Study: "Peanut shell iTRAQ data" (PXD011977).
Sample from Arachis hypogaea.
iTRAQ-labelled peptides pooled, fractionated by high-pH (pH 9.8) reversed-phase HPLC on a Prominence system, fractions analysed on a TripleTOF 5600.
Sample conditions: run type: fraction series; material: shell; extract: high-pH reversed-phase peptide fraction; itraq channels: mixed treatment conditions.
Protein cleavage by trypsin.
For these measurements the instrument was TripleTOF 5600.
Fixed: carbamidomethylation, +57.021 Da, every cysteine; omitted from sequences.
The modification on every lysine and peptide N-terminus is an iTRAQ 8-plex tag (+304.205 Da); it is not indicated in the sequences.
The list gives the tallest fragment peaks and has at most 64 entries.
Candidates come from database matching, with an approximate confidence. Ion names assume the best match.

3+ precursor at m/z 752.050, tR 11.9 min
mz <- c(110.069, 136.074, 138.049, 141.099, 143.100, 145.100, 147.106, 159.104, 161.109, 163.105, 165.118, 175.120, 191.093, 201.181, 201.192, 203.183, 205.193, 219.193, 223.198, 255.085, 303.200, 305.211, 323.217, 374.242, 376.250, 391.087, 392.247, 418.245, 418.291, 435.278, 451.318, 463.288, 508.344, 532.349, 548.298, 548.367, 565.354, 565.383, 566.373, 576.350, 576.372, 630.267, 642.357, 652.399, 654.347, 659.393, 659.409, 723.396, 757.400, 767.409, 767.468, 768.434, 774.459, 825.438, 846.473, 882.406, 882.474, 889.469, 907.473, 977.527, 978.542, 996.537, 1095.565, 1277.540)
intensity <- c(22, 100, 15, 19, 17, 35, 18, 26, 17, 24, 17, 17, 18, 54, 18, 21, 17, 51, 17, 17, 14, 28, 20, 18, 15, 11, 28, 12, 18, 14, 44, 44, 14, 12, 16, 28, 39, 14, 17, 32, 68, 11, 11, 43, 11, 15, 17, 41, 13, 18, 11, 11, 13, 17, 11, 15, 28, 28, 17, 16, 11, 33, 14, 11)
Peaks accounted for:
451.318 y1 +K
508.344 y2 +G
565.354 y3 +G
652.399 y4 +S
1095.565 y8
392.247 b1 +S
463.288 b2 +A
576.372 b3 +L
723.396 b4 +M[Oxidation]
996.537 b7 +TTA
659.409 b4-CH4SO
907.473 b6-H2O
978.542 b7-H2O
435.278 a2
548.367 a3
136.074 immonium Y
Best hit: SALM[Oxidation]TTAYN[Deamidated]VDNSGGK
Estimated probability: 60%
Competing matches: SALM[Oxidation]TTAYNVDN[Deamidated]SGGK, 35%
Same sequence; the site is what is uncertain.
Precursor neutral mass: 2253.128 Da